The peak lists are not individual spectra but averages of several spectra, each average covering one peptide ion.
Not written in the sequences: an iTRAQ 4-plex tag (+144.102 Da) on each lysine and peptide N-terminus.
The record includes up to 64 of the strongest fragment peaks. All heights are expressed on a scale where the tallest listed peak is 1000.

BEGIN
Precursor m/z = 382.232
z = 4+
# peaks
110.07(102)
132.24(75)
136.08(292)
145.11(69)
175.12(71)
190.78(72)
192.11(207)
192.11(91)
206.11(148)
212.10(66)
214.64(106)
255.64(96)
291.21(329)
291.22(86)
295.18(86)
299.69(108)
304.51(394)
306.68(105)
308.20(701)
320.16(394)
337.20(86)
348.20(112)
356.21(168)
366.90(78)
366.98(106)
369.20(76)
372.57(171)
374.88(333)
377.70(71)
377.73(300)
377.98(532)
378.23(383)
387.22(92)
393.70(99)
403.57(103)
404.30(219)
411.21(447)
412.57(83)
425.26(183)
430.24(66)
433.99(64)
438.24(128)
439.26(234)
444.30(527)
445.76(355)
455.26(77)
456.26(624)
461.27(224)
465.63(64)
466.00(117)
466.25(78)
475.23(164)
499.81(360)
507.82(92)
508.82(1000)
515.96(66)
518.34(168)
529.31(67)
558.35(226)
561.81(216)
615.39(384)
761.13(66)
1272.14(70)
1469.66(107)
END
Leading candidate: EHVEKPNLK
Match confidence: 0.99
Modified residues: only the fixed ones | Molecular formula: C60[13C]9H116N17[15N]3O18 | Bond coverage: 7 of 8 | Order not shown by the fragments: E1-H2
Fragment matches: imm(H) 110.07; intact tag 145.11; b2^2+ 206.11; int(PN) 212.10; b3^2+ 255.64; y1 291.21; y4-NH3^2+ 299.69; b5^3+ 304.51; y4^2+ 308.20; b4^2+ 320.16; y7^3+ 372.57; b7^3+ 374.88; p-H2O^4+ 377.73; p-NH3^4+ 377.98; p-NH3^4+ 13C 378.23; y2 404.30; b2 411.21; b8^3+ 412.57; y5^2+ 444.30; b5^2+ 456.26; y6-H2O^2+ 499.81; y6^2+ 508.82; y3 518.34; y7^2+ 558.35; b7^2+ 561.81; y4 615.39

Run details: Species sampled: Plasmodium falciparum. Fragment ions were generated by HCD.